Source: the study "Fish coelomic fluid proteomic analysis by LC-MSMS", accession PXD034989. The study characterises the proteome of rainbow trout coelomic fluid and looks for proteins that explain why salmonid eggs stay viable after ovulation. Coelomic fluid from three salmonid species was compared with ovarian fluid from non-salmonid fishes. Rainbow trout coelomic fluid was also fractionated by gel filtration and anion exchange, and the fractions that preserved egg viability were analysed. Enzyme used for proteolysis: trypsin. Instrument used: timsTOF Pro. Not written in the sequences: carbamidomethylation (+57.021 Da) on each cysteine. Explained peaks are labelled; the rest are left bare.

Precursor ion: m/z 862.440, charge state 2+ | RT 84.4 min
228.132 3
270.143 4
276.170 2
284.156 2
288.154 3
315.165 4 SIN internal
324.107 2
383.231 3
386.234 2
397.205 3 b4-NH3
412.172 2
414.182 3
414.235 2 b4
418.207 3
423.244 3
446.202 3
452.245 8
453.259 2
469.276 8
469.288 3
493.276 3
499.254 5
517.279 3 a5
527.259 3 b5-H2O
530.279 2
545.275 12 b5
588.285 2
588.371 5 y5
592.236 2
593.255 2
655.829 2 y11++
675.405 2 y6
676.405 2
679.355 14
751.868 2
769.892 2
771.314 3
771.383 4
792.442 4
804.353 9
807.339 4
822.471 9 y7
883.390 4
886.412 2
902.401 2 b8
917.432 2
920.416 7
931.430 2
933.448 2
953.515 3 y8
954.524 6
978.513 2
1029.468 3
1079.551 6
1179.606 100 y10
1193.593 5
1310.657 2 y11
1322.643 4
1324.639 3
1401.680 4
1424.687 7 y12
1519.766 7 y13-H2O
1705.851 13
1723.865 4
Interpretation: VSINMPEMFSSQILK
How sure: 0.99
Modifications: none
Monoisotopic mass: 1722.8685 Da
Bond coverage: 7 of 14
Residues the ladder does not order: V1-I3, P6-E7, S11-K15
Another precursor seems to contribute: VSTLENTDAIWAQFK (2+), giving b3 288.154, y4 493.276, b5 530.279, y5 679.355, y6 792.442, y9 1079.551, y10 1193.593, y11 1322.643